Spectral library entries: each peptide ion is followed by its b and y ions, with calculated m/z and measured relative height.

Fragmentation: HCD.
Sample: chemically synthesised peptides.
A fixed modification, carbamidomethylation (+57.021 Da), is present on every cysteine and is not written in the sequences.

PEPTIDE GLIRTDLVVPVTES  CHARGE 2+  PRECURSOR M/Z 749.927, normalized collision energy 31
[967.594] 100 b9
[532.261] 40 y5
[868.525] 31 b8
[1163.715] 15 b11
[336.140] 14 y3
[656.373] 7 b6
[769.457] 7 b7
[631.330] 5 y6
[1264.762] 4 b12
[235.092] 3 y2
[532.827] 3 b10 2+
[434.766] 2 b8 2+
[484.300] 2 b9 2+
[106.050] 1 y1
[435.209] 1 y4

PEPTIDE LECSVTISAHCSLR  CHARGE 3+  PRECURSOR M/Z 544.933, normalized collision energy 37
[830.394] 100 y7
[1044.526] 54 y9
[943.478] 31 y8
[672.325] 29 y5
[743.362] 26 y6
[243.134] 24 b2
[535.266] 23 y4
[415.701] 22 y7 2+
[522.766] 22 y9 2+
[175.119] 20 y1
[336.666] 15 y5 2+
[472.243] 15 y8 2+
[1143.594] 10 y10
[375.235] 9 y3
[572.301] 6 y10 2+
[288.203] 5 y2
[372.185] 5 y6 2+
[615.817] 5 y11 2+
[1230.626] 5 y11
[403.165] 3 b3
[695.832] 2 y12 2+

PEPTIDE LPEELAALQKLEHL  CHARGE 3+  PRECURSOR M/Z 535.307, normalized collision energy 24
[745.914] 100 y13 2+
[697.388] 75 y12 2+
[211.144] 25 b2
[632.867] 25 y11 2+
[568.345] 19 y10 2+
[269.161] 12 y2
[511.287] 12 y4
[511.803] 12 y9 2+
[639.382] 12 y5
[724.388] 12 b7
[736.909] 12 b13 2+
[440.766] 6 y7 2+
[469.229] 6 b4
[476.285] 6 y8 2+